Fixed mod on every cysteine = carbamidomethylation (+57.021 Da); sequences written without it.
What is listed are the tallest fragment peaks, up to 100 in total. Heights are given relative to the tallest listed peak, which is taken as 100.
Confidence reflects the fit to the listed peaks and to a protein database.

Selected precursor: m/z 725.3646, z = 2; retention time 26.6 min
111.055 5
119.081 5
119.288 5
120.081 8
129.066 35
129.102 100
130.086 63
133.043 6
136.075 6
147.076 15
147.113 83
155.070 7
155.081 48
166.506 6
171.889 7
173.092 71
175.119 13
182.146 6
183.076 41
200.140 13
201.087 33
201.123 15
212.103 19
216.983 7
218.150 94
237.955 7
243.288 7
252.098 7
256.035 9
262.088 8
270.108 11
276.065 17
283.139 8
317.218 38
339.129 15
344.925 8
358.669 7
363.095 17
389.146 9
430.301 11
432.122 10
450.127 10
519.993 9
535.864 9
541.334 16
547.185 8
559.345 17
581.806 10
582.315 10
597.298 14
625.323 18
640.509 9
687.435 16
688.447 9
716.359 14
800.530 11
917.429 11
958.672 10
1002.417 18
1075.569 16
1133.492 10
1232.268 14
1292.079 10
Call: EASSCDLKELVAK
Posterior probability: 0.99
Elemental formula: C60H104N16O23S
Calculated mass: 1448.7181 Da
Bond coverage: 10 of 12
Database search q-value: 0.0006
Observed mass: 1448.715 Da
Residues the ladder does not order: E1-A2, C5-D6
Fragment ions: 147.113: y1; 218.150: y2; 317.218: y3; 430.301: y4; 559.345: y5; 687.435: y6; 800.530: y7; 1075.569: y9; 581.806: y10++; 625.323: y11++; 201.087: b2; 129.102: y1-H2O; 130.086: y1-NH3; 200.140: y2-H2O; 201.123: y2-NH3; 541.334: y5-H2O; 183.076: b2-H2O; 270.108: b3-H2O; 1002.417: b9-H2O; 173.092: a2; 716.359: parent-H2O++; 276.065: CD internal; 363.095: SCD internal; 389.146: CDL internal; 450.127: SSCD internal; 133.043: immonium C(cam)

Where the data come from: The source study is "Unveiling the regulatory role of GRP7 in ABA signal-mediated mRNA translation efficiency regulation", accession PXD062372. The analysed material came from Arabidopsis thaliana. The sample: material: seedlings, 3 days old; strain: Col-0; genotype: pACTIN2::FLAG-eL18y transgenic; extract: anti-FLAG immunoprecipitate; method: in-gel digest, nanoLC-MS/MS Q Exactive. The proteins had been digested by trypsin. The technique used to fragment the peptides was HCD.